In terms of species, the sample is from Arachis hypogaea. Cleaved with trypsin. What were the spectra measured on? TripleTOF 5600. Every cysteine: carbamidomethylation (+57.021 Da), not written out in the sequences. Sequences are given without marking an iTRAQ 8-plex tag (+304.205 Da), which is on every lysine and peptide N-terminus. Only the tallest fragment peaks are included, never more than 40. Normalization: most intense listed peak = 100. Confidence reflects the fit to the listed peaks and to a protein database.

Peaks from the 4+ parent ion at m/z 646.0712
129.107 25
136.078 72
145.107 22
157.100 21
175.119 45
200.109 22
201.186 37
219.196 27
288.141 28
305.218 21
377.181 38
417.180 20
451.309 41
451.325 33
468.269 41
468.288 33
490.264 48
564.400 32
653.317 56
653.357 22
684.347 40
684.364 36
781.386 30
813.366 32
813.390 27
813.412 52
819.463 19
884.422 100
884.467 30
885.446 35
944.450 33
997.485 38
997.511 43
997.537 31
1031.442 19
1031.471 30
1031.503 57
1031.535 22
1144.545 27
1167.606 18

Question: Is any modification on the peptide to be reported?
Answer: No modification to report.

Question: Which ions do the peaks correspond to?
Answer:
- 175.119: y1
- 377.181: y3
- 490.264: y4
- 653.317: y5
- 781.386: y6
- 944.450: y7
- 1031.471: y8
- 1144.545: y9
- 468.269: b1
- 684.347: b3
- 813.390: b4
- 884.422: b5
- 997.511: b6
- 1167.606: b8
- 136.078: imm Y

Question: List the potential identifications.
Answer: YTDEALVAAAQLSYQYISDR [0.99]